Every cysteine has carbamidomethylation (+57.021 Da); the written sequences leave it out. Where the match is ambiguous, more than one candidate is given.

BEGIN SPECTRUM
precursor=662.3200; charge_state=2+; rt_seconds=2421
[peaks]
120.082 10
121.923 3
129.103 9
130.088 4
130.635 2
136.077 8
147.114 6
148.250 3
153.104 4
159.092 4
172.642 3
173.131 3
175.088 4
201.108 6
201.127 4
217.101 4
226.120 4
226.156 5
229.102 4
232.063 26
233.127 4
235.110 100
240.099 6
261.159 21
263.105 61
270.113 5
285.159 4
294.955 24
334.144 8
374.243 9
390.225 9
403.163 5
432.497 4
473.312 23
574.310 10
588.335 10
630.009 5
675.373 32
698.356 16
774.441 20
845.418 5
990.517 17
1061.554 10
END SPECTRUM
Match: DFASEVSN[Deamidated]VLNK
Est. probability: 90%
PTMs: deamidation on N8
Elemental formula: C57H90N14O22
Calculated mass: 1322.6354 Da
Share of listed intensity explained: 66%
Bonds covered: 9 of 11
Protein match: Signal transducing adapter molecule 1 (STAM, Q92783)
Precursor neutral mass: 1322.625 Da
Order not fixed by the main ion series: D1-F2, S4-E5
Peak identities:
- a2, 235.11
- b2, 263.11
- y6, 675.37
- y4, 473.31
- y2, 261.16
- y7, 774.44
- y9, 990.52
- y5, 588.34
- Imm-F, 120.08
- y10, 1061.55
- y1-H2O, 129.10
- y3, 374.24
- b3, 334.14
- y1, 147.11
- b4-H2O, 403.16
- y1-NH3, 130.09

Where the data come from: The sample material stems from Homo sapiens. Peptides were produced with trypsin as the protease. Peptide fragmentation: HCD.